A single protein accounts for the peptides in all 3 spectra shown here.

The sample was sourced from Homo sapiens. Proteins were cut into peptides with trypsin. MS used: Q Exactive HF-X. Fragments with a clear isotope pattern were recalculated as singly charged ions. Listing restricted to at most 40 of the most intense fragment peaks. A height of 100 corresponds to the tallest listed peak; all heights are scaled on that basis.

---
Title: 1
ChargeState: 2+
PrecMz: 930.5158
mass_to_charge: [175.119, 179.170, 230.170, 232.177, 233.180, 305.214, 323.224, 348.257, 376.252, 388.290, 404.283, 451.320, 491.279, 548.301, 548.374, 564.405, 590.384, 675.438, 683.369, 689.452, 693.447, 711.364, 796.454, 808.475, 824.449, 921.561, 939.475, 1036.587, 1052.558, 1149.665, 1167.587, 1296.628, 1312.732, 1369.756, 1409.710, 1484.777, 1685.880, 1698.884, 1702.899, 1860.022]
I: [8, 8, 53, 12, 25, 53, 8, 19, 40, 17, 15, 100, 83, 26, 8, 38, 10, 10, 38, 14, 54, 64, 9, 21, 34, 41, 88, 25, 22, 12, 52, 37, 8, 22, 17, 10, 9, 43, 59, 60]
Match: (tmtpro)-ADGYIDLDELK(tmtpro) (confidence 0.99)
Fragment matches:
* 305.214 = whole tag
* 348.257 = a1
* 376.252 = b1
* 451.320 = y1
* 491.279 = b2
* 548.301 = b3
* 564.405 = y2
* 675.438 = y3-H2O
* 683.369 = a4
* 693.447 = y3
* 711.364 = b4
* 796.454 = a5
* 808.475 = y4
* 824.449 = b5
* 921.561 = y5
* 939.475 = b6
* 1036.587 = y6
* 1052.558 = b7
* 1149.665 = y7
* 1167.587 = b8
* 1296.628 = b9
* 1312.732 = y8
* 1369.756 = y9
* 1409.710 = b10
* 1484.777 = y10
* 1860.022 = p

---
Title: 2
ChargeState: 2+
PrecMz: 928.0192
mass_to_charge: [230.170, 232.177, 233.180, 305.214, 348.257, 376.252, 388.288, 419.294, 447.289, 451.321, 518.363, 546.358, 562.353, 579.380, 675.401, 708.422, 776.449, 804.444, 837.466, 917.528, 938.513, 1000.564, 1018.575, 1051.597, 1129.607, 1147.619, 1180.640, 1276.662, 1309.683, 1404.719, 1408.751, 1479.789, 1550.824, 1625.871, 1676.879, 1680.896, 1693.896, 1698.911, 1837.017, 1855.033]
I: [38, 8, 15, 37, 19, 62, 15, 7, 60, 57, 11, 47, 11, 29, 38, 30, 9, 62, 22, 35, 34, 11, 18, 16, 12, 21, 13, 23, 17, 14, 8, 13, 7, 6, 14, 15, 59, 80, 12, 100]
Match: (tmtpro)-AAVEQ(deam)LTEEQK(tmtpro) (confidence 0.99)
Fragment matches:
* 305.214 = whole tag
* 348.257 = a1
* 376.252 = b1
* 419.294 = a2
* 447.289 = b2
* 451.321 = y1
* 518.363 = a3
* 546.358 = b3
* 562.353 = y2-NH3
* 579.380 = y2
* 675.401 = b4
* 708.422 = y3
* 776.449 = a5
* 804.444 = b5
* 837.466 = y4
* 917.528 = b6
* 938.513 = y5
* 1000.564 = b7-H2O
* 1018.575 = b7
* 1051.597 = y6
* 1129.607 = b8-H2O
* 1147.619 = b8
* 1180.640 = y7
* 1276.662 = b9
* 1309.683 = y8
* 1404.719 = b10
* 1408.751 = y9
* 1479.789 = y10
* 1855.033 = p

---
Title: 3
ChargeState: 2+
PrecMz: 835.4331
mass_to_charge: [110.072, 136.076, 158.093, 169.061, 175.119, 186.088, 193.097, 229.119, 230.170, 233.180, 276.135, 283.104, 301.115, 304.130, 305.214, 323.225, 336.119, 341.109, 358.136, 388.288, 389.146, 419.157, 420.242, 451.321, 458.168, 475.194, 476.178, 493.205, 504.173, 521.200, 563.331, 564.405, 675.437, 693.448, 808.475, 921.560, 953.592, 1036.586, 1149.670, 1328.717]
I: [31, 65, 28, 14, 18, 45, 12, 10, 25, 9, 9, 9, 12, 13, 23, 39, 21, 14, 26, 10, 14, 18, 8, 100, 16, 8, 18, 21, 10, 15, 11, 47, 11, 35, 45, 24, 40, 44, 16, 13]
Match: NADGYIDLDELK(tmtpro) (confidence 0.99)
Fragment matches:
* 136.076 = imm(Y)
* 158.093 = a2
* 169.061 = b2-NH3
* 186.088 = b2
* 229.119 = int. ID
* 283.104 = b3-H2O
* 301.115 = b3
* 305.214 = whole tag
* 336.119 = int. DGY
* 341.109 = b4-NH3
* 358.136 = b4
* 451.321 = y1
* 493.205 = a5
* 504.173 = b5-NH3
* 521.200 = b5
* 564.405 = y2
* 675.437 = y3-H2O
* 693.448 = y3
* 808.475 = y4
* 921.560 = y5
* 1036.586 = y6
* 1149.670 = y7

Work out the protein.
Troponin C, slow skeletal and cardiac muscles (TNNC1, P63316).

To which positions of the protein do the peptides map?
AAVEQLTEEQK (7-17), NADGYIDLDELK (107-118), ADGYIDLDELK (108-118).

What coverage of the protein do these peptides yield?
That is 23 of 161 residues, so 14%.